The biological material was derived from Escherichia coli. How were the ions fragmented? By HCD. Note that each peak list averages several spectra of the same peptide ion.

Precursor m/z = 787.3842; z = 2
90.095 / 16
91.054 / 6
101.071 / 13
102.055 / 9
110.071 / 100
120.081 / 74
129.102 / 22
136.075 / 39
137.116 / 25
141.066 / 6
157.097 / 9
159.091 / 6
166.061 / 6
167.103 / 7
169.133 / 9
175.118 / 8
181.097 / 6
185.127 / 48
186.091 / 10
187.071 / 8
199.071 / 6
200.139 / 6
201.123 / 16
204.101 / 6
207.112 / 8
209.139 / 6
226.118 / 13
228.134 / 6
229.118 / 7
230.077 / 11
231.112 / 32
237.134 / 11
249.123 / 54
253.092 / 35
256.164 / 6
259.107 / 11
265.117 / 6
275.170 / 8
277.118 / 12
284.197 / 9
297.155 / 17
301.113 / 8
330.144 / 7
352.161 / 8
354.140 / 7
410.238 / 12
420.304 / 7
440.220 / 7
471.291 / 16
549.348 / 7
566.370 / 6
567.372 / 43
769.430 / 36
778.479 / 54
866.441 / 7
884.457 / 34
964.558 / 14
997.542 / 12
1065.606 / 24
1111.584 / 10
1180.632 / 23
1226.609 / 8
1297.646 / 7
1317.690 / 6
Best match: EFADNLDSDFK[Label:13C(6)15N(2)]VR[Label:13C(6)15N(4)], 0.99
Bonds covered: 10 of 12
Protein match: Small ribosomal subunit protein uS3 (rpsC, P0A7V3)
Position in protein: 28-40
Residues the ladder does not order: E1-F2, S8-D9
Peaks accounted for: 120.081 [imm(F)], 249.123 [a2], 185.127 [y1], 567.372 [y4], 769.430 [y6], 884.457 [y7], 997.542 [y8], 277.118 [b2], 259.107 [b2-H2O], 1111.584 [y9], 284.197 [y2], 102.055 [a1], 1226.609 [y10], 301.113 [ADN internal], 1297.646 [y11], 866.441 [y7-H2O], 420.304 [y3], 330.144 [b3-H2O]